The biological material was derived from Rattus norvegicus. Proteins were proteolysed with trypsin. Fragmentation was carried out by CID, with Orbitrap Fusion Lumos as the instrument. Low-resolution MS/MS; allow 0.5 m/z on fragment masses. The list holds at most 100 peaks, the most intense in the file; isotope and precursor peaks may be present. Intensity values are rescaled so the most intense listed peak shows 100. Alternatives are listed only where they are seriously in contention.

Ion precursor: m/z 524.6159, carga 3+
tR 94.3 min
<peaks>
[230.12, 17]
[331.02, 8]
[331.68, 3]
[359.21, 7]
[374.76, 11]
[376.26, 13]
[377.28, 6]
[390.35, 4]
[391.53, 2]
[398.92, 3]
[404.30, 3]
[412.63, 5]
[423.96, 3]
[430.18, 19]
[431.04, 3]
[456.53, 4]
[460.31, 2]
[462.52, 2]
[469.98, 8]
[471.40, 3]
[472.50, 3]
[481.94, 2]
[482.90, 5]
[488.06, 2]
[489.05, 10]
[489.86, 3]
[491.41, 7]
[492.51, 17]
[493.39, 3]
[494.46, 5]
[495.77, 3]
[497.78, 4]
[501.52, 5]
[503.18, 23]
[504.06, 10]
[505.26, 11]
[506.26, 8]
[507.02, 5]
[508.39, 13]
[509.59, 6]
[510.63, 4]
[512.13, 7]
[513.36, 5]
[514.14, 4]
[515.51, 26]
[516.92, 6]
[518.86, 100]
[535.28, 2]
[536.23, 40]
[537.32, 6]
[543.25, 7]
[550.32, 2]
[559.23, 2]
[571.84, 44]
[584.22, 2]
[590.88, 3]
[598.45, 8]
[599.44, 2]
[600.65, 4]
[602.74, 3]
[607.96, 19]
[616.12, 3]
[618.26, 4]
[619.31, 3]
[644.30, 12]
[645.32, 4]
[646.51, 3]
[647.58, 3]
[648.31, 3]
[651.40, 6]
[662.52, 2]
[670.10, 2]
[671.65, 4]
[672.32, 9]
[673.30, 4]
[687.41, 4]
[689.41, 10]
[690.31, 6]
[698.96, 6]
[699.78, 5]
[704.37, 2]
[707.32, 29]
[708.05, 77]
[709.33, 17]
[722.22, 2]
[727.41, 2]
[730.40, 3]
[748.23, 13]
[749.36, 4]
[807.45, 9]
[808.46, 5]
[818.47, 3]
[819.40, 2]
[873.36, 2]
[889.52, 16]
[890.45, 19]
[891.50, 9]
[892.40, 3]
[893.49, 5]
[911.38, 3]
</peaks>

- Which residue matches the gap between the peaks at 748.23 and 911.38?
  The separation is 163.15, consistent with tyrosine (Y) at residue mass 163.06.

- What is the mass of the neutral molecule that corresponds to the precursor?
  Applying (m/z − 1.00728) × 3 yields 1570.826 Da.

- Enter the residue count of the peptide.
  The peptide has 8 residues.

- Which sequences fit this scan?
  (tmt)-FQRYPDC(cam)K(tmt), 99%

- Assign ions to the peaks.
  536.23 → y2
376.26 → y1
748.23 → y4
644.30 → b3-NH3
505.26 → b2
374.76 → y4 2+
331.02 → b3 2+
537.32 → y2 iso1
749.36 → y4 iso1
645.32 → b3-NH3 iso1
911.38 → y5

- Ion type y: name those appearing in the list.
  y1, y2, y4 and y5.